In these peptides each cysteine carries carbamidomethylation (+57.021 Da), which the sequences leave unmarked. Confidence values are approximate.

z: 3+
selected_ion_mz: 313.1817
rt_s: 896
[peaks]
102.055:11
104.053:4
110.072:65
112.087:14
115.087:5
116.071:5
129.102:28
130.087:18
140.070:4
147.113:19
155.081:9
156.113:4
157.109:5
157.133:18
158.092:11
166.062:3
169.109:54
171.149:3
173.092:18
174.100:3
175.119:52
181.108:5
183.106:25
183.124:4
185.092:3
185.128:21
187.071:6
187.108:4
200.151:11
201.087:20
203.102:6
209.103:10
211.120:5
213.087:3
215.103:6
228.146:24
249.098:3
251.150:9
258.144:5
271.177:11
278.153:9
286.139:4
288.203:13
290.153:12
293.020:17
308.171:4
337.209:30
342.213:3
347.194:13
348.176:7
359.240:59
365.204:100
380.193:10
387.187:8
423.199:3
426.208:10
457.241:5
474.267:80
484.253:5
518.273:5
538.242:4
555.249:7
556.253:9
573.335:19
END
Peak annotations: y1 +R = 175.119 | y2 +L = 288.203 | y3 +A = 359.240 | y4 +D = 474.267 | y5 +V = 573.335 | b2 +RA = 228.146 | b3 +H = 365.204 | b3(2+) = 183.106 | b5(2+) +VD = 290.153 | y1-H2O = 157.109 | y1-NH3 = 158.092 | y2-NH3 = 271.177 | y3-NH3 = 342.213 | y4-NH3 = 457.241 | b2-NH3 = 211.120 | b3-H2O = 347.194 | b3-NH3 = 348.176 | b3-H2O(2+) = 174.100 | a2 = 200.151 | a3 = 337.209 | internal-AL-CO = 157.133 | internal-AH-CO = 181.108 | internal-AL = 185.128 | internal-DA = 187.071 | internal-VD-CO = 187.108 | internal-AH = 209.103 | internal-VD = 215.103 | internal-VDA = 286.139 | internal-AHV = 308.171 | internal-AHVD = 423.199 | H immonium = 110.072 | R-NH3 immonium = 112.087
Candidate: RAHVDALR
Chance of being right: 0.99
Monoisotopic mass: 936.5253 Da; Precursor mass error: -2.2 ppm; Matched intensity: 67%; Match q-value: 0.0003; Protein: Apolipoprotein A-I (APOA1, P02647); Organism: Homo sapiens; Precursor neutral mass: 936.523 Da; Peptide ends: one end was not made by the enzyme; Stretches of unproven order: R1-A2

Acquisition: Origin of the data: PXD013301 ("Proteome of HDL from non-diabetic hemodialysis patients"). Species sampled: Homo sapiens. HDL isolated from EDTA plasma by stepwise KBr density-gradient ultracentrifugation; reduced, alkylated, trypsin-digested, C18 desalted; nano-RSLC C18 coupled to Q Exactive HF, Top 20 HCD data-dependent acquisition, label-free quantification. Protease used: trypsin.